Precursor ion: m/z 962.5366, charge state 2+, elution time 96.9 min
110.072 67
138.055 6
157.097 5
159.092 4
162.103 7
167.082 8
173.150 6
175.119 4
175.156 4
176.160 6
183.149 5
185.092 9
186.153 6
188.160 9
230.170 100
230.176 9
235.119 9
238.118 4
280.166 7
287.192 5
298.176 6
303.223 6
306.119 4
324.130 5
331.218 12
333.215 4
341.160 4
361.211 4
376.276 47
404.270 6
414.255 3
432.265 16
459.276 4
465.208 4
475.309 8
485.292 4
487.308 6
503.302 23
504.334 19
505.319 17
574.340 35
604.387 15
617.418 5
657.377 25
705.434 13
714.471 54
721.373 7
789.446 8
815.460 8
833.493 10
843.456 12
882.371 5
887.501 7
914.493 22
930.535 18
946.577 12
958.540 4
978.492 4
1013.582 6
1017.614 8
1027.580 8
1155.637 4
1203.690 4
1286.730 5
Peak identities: 376.28 y1 +K[+229.1629] | 505.32 y2 +E | 604.39 y3 +V | 705.43 y4 +T | 833.49 y5 +Q | 946.58 y6 +L | 1017.61 y7 +A | 1203.69 y8 +W | 331.22 b1 +[+229.1629]-T | 432.27 b2 +T | 503.30 b3 +A | 574.34 b4 +A | 721.37 b5 +M[+15.9949] | 978.49 b7 +WA | 487.31 y2-H2O | 1286.73 y9-CH4SO | 414.26 b2-H2O | 485.29 b3-H2O | 657.38 b5-CH4SO | 843.46 b6-CH4SO | 914.49 b7-CH4SO | 1027.58 b8-CH4SO | 1155.64 b9-CH4SO | 303.22 a1 | 404.27 a2 | 475.31 a3 | 930.54 precursor-CH4SO^2+ | 159.09 immonium W | 230.17 cleaved tag
Suggested sequence: [+229.1629]-TTAAM[+15.9949]WALQTVEK[+229.1629] 99%
Theoretical neutral mass: 1923.0541 Da; Mass error: +2.3 ppm; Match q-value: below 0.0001; Observed mass: 1923.059 Da

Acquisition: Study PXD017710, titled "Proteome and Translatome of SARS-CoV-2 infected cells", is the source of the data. Taxon: Homo sapiens. Sample conditions: run type: fraction series; material: cells; fraction: 7. The peptides come from proteins digested with trypsin. The spectra come from Q Exactive HF, and fragmentation was by HCD.